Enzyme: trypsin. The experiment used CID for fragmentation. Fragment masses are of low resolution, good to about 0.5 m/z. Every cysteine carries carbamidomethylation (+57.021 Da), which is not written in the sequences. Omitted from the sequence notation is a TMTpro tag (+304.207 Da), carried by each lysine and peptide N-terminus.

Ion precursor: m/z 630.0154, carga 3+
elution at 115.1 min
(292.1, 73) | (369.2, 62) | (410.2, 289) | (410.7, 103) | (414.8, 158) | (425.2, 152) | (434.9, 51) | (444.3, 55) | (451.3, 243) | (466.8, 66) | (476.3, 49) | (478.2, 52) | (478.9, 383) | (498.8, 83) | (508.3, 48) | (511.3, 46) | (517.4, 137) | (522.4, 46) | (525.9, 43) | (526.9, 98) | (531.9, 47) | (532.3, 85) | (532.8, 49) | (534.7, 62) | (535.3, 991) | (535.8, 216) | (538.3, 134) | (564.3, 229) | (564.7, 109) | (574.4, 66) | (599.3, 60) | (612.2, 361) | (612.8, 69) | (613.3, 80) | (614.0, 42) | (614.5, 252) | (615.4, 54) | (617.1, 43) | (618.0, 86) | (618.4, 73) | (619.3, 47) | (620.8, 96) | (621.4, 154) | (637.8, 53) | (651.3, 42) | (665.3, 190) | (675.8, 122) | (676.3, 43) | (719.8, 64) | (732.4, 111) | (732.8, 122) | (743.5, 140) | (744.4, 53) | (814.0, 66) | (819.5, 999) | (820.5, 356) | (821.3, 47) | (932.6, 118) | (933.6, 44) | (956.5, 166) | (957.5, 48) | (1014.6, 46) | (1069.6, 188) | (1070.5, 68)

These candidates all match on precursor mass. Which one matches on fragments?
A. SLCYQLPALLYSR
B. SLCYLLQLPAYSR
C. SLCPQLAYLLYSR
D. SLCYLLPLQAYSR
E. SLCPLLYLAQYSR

A, namely SLCYQLPALLYSR. Ion matches (b and y): 11 for A, 3 for B, 7 for C, 4 for D and 5 for E.

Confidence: 0.99
What each peak is: 410.2 (y7²⁺), 414.8 (b4²⁺), 425.2 (y3), 466.8 (y8²⁺), 478.9 (b5²⁺), 535.3 (b6²⁺), 538.3 (y4), 612.2 (y10²⁺), 651.3 (y5), 665.3 (b3), 675.8 (b9²⁺), 732.8 (b10²⁺), 814.0 (b11²⁺), 819.5 (y7), 820.5 (y7+i), 932.6 (y8), 933.6 (y8+i), 956.5 (b5), 957.5 (b5+i), 1069.6 (b6), 1070.5 (b6+i)